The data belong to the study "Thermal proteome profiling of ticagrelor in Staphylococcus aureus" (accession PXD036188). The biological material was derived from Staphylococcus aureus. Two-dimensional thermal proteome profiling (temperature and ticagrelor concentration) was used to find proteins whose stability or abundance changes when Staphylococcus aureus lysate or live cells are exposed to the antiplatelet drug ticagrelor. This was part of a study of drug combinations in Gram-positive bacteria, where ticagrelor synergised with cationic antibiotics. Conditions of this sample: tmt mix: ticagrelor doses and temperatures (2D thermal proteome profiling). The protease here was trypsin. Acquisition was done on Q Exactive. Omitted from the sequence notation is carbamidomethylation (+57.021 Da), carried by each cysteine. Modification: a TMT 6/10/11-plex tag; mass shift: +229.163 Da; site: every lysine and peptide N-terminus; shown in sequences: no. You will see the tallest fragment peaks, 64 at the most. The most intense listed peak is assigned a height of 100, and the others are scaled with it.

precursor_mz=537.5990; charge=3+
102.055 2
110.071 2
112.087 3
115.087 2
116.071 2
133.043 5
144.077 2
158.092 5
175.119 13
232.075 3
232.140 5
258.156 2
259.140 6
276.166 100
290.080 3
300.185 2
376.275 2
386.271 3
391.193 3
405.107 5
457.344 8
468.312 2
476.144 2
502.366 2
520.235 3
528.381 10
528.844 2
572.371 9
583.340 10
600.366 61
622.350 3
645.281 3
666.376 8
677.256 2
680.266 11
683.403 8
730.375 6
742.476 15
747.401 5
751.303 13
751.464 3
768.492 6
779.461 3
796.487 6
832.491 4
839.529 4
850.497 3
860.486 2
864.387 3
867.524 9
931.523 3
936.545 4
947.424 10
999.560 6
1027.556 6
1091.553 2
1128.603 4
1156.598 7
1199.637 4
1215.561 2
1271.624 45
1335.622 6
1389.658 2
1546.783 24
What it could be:
- RVDM[Oxidation]IACEDTR (0.99)
Mods: oxidation on M4 | Elemental formula: C61[13C]4H112N19[15N]O23S2 | Calculated mass: 1609.7755 Da | Share of listed intensity explained: 76% | Bonds covered: 9 of 10 | Observed mass: 1609.775 Da | Order not shown by the fragments: V2-D3
Peaks accounted for:
102.055 2 E immonium
110.071 2 unassigned
112.087 3 R-NH3 immonium
115.087 2 unassigned
116.071 2 unassigned
133.043 5 C(cam) immonium
144.077 2 unassigned
158.092 5 y1-NH3
175.119 13 y1
232.075 3 AC internal
232.140 5 unassigned
258.156 2 y2-H2O
259.140 6 y2-NH3
276.166 100 y2
290.080 3 CE internal
300.185 2 unassigned
376.275 2 unassigned
386.271 3 b1
391.193 3 y3
405.107 5 CED internal
457.344 8 a2
468.312 2 b2-NH3
476.144 2 ACED internal
502.366 2 unassigned
520.235 3 y4
528.381 10 unassigned
528.844 2 unassigned
572.371 9 a3
583.340 10 b3-NH3
600.366 61 b3
622.350 3 unassigned
645.281 3 unassigned
666.376 8 unassigned
677.256 2 unassigned
680.266 11 y5
683.403 8 b4-CH4SO
730.375 6 b4-NH3
742.476 15 unassigned
747.401 5 b4
751.303 13 y6
751.464 3 unassigned
768.492 6 unassigned
779.461 3 unassigned
796.487 6 b5-CH4SO
832.491 4 a5
839.529 4 unassigned
850.497 3 unassigned
860.486 2 b5
864.387 3 y7
867.524 9 b6-CH4SO
931.523 3 b6
936.545 4 unassigned
947.424 10 y8-CH4SO
999.560 6 unassigned
1027.556 6 b7-CH4SO
1091.553 2 b7
1128.603 4 unassigned
1156.598 7 b8-CH4SO
1199.637 4 unassigned
1215.561 2 unassigned
1271.624 45 b9-CH4SO
1335.622 6 b9
1389.658 2 unassigned
1546.783 24 unassigned